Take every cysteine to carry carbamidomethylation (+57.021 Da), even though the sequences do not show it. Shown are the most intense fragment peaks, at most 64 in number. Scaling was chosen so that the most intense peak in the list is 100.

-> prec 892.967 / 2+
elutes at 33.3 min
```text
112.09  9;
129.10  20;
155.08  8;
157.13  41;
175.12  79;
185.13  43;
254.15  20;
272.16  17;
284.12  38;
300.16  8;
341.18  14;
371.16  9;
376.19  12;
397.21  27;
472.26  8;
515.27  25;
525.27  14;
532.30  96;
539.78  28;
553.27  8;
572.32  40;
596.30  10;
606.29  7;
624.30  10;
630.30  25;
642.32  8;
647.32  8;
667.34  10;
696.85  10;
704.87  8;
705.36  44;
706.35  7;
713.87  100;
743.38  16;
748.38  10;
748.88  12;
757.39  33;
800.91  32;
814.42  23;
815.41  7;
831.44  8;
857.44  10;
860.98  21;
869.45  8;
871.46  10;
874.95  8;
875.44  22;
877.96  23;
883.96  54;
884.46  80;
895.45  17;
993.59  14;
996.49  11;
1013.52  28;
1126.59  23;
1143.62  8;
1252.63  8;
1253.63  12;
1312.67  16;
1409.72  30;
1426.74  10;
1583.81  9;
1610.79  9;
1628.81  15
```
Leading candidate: ALSSPGELQAAIDSNRR
Confidence in the match: 99%
Modifications: none
Chemical formula: C73H125N25O27
Calculated monoisotopic mass: 1783.9177 Da
Neutral mass: 1783.919 Da
Explained peaks: 175.12 = y1 | 532.30 = y4 | 647.32 = y5 | 831.44 = y7 | 1143.62 = y10 | 572.32 = y10++ | 1426.74 = y13 | 713.87 = y13++ | 757.39 = y14++ | 800.91 = y15++ | 857.44 = y16++ | 185.13 = b2 | 272.16 = b3 | 642.32 = b7 | 1253.63 = b13 | 1610.79 = b16 | 515.27 = y4-NH3 | 630.30 = y5-NH3 | 743.38 = y6-NH3 | 814.42 = y7-NH3 | 1013.52 = y9-NH3 | 1126.59 = y10-NH3 | 1312.67 = y12-NH3 | 1409.72 = y13-NH3 | 704.87 = y13-H2O++ | 705.36 = y13-NH3++ | 748.38 = y14-H2O++ | 748.88 = y14-NH3++ | 254.15 = b3-H2O | 341.18 = b4-H2O | 624.30 = b7-H2O | 157.13 = a2 | 883.96 = precursor-H2O++ | 884.46 = precursor-NH3++ | 155.08 = int. PG | 284.12 = int. PGE | 300.16 = int. GEL | 371.16 = int. SPGE | 397.21 = int. PGEL | 525.27 = int. PGELQ | 596.30 = int. PGELQA | 112.09 = R-NH3 immonium

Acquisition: Sample details: run type: standard. Method used for fragmentation: HCD. The peptides are synthetic standards.